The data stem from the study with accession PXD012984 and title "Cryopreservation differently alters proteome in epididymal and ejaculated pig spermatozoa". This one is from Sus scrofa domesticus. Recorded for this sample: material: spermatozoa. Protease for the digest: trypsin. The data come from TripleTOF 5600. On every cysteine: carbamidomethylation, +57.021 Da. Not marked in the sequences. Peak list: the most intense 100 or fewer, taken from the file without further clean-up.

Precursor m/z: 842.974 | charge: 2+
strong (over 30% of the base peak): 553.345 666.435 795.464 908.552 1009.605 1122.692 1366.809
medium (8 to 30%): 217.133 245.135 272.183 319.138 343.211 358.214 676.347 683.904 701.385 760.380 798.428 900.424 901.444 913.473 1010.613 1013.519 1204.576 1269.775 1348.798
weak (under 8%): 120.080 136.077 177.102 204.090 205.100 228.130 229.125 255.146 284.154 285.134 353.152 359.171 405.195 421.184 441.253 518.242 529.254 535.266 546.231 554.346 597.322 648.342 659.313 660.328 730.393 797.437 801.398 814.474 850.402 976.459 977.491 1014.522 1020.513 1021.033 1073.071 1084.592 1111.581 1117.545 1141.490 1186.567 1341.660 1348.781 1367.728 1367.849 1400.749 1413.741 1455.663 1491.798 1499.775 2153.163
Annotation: 343.21 y(3) +APR, 553.35 y(5) +PL, 666.44 y(6) +L, 795.46 y(7) +E, 908.55 y(8) +L, 1009.61 y(9) +T, 1122.69 y(10) +L, 1269.78 y(11) +F, 1366.81 y(12) +P, 683.90 y(12)++, 814.47 y(14)++ +FN, 205.10 b(2) +GF, 319.14 b(3) +N, 676.35 b(6) +PFL, 255.15 y(2)-NH3, 1348.80 y(12)-H2O, 546.23 b(5)-NH3, 659.31 b(6)-NH3, 760.38 b(7)-NH3, 177.10 a(2), 358.21 int(PFL), 359.17 int(FNP), 701.39 int(PFLTLE), 120.08 imm F, 554.35 y(5) M+1, 1010.61 y(9) M+1
Assignment: GFNPFLTLELPLAPR
How sure: very strong
Chemical formula: C81H125N19O20; Matched intensity: 66%; Bond coverage: 11 of 14; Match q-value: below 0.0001; Observed mass: 1683.933 Da; Order not fixed by the main ion series: P11-L12, A13-R15